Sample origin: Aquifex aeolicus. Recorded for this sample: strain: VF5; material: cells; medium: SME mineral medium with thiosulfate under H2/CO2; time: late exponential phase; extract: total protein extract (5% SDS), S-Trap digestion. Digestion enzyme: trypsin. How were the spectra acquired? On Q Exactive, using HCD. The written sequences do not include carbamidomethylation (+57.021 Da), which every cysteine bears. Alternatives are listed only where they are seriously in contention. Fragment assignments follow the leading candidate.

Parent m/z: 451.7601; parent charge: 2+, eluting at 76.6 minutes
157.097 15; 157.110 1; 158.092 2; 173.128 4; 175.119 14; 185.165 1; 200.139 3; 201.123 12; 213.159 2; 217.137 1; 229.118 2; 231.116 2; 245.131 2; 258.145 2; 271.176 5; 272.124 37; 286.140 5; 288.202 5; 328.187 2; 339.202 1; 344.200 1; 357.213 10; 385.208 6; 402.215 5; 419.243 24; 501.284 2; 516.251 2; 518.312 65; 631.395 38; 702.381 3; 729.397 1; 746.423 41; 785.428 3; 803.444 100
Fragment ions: 175.119 [y1 +R] | 288.202 [y2 +I] | 419.243 [y3 +M] | 518.312 [y4 +V] | 631.395 [y5 +I] | 746.423 [y6 +D] | 803.444 [y7 +G] | 157.097 [b2 +VG] | 272.124 [b3 +D] | 385.208 [b4 +I] | 157.110 [y1-H2O] | 158.092 [y1-NH3] | 271.176 [y2-NH3] | 402.215 [y3-NH3] | 501.284 [y4-NH3] | 729.397 [y6-NH3] | 785.428 [y7-H2O] | 357.213 [a4] | 185.165 [internal-IV-CO] | 201.123 [internal-DI-CO] | 213.159 [internal-IV] | 217.137 [internal-MI-CO] | 229.118 [internal-DI] | 231.116 [internal-VM] | 245.131 [internal-MI] | 286.140 [internal-GDI] | 328.187 [internal-DIV] | 344.200 [internal-IVM]
Top candidate: VGDIVMIR
How sure: 99%
Modifications: none; Elemental formula: C39H71N11O11S; Calculated monoisotopic mass: 901.5055 Da; Precursor error: +0.1 ppm; Explained intensity: 97%; Bonds covered: 7 of 7; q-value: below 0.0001; Protein: Small ribosomal subunit protein uS17 (rpsQ, O66439); Residues: 64-71; Protein's organism: Aquifex aeolicus; Observed mass: 901.506 Da; Order not shown by the fragments: none